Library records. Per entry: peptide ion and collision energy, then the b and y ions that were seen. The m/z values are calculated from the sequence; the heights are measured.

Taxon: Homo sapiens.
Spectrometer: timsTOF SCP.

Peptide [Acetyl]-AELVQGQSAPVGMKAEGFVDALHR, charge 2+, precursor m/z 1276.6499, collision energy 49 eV
- 312.178;93 [y2]
- 356.182;77 [b3]
- 496.299;98 [y4]
- 611.326;70 [y5]
- 640.330;100 [b6]
- 855.421;79 [b8]

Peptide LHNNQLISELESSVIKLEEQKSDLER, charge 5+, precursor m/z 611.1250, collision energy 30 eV
- 304.151;88 [b5(2+)]
- 365.193;35 [b3]
- 438.233;72 [y7(2+)]
- 479.236;32 [b4]
- 532.273;30 [y4]
- 607.295;74 [b5]
- 619.305;35 [y5]
- 646.336;35 [b11(2+)]
- 720.379;100 [b6]
- 875.458;7 [y7]
- 880.973;62 [y15(2+)]
- 1002.036;57 [y17(2+)]

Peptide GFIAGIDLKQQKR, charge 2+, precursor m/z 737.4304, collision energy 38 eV
- 318.181;64 [b3]
- 389.218;100 [b4]
- 431.272;51 [y3]
- 446.240;25 [b5]
- 559.324;19 [b6]
- 559.331;61 [y4]
- 674.351;53 [b7]
- 687.426;17 [y5]
- 800.510;47 [y6]
- 915.530;54 [b9]
- 915.537;42 [y7]
- 1085.643;8 [y9]
- 1156.680;9 [y10]

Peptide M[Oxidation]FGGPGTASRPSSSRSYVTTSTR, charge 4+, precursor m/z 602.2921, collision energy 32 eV
- 295.111;94 [b2]
- 352.133;64 [b3]
- 409.154;60 [b4]
- 464.246;23 [y4]
- 506.207;9 [b5]
- 565.294;54 [y5]
- 579.299;44 [y10(2+)]
- 581.769;100 [b12(2+)]
- 622.815;58 [y11(2+)]
- 664.362;28 [y6]
- 666.331;53 [y12(2+)]
- 714.857;68 [y13(2+)]
- 914.458;17 [y8]
- 921.434;54 [b18(2+)]

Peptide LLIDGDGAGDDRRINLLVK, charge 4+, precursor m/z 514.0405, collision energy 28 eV
- 246.181;29 [y2]
- 359.265;33 [y3]
- 455.286;46 [b4]
- 472.349;45 [y4]
- 506.343;91 [y8(2+)]
- 563.856;77 [y9(2+)]
- 586.392;51 [y5]
- 649.881;52 [y11(2+)]
- 677.839;30 [b13(2+)]
- 685.399;67 [y12(2+)]
- 699.476;58 [y6]
- 713.910;100 [y13(2+)]
- 734.381;58 [b14(2+)]
- 771.423;28 [y14(2+)]
- 791.403;44 [b15(2+)]
- 799.934;64 [y15(2+)]
- 857.448;61 [y16(2+)]
- 913.990;25 [y17(2+)]
- 1011.679;16 [y8]

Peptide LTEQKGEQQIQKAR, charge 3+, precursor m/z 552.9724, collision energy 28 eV
- 374.251;65 [y3]
- 472.240;27 [b4]
- 502.310;79 [y4]
- 521.762;72 [b9(2+)]
- 529.291;100 [y9(2+)]
- 593.339;43 [y10(2+)]
- 615.394;46 [y5]
- 721.889;26 [y12(2+)]
- 743.452;36 [y6]
- 772.413;50 [y13(2+)]
- 786.399;45 [b7]
- 914.458;33 [b8]
- 1057.575;40 [y9]